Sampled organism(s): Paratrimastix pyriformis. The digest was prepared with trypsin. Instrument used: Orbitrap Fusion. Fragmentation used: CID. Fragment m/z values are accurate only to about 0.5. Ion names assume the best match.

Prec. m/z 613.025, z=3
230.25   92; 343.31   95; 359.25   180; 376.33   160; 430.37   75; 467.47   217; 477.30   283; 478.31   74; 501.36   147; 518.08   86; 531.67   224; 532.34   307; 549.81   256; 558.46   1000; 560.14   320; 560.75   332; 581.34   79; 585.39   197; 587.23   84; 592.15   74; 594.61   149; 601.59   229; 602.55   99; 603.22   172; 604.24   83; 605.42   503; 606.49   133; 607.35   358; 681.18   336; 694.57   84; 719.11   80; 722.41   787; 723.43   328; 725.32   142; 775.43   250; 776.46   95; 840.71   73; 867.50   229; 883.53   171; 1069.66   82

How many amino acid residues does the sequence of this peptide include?
12 amino acid residues.

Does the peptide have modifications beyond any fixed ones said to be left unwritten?
Yes. Modification(s): a TMT 6/10/11-plex tag on the N-terminus and a TMT 6/10/11-plex tag on K12.

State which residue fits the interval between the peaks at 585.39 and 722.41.
Delta = 137.02; match: histidine (H) (residue mass 137.06).

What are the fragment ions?
343.31 (b1) | 359.25 (y1-NH3) | 376.33 (y1) | 467.47 (b6^2) | 477.30 (y2) | 478.31 (y2 isotope) | 531.67 (b7^2) | 549.81 (y8-NH3^2 or y8-H2O^2) | 558.46 (y8^2) | 560.75 (b8^2) | 585.39 (b3) | 605.42 (y3) | 606.49 (y3 isotope) | 607.35 (precursor-H2O^3) | 681.18 (b10^2) | 722.41 (b4) | 723.43 (b4 isotope) | 775.43 (y5) | 776.46 (y5 isotope)

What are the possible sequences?
(+229.16)-LLEHPNEGIQTK(+229.16) (99%)

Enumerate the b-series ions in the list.
b1, b3, b4, b6, b7, b8 and b10.

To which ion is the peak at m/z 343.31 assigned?
The ion at m/z 343.31 is b1, corresponding to the first residue (L), charge 1+.

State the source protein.
Vacuolar protein 8 (PAPYR_4553, A0ABQ8UMI9), residues 404 to 415.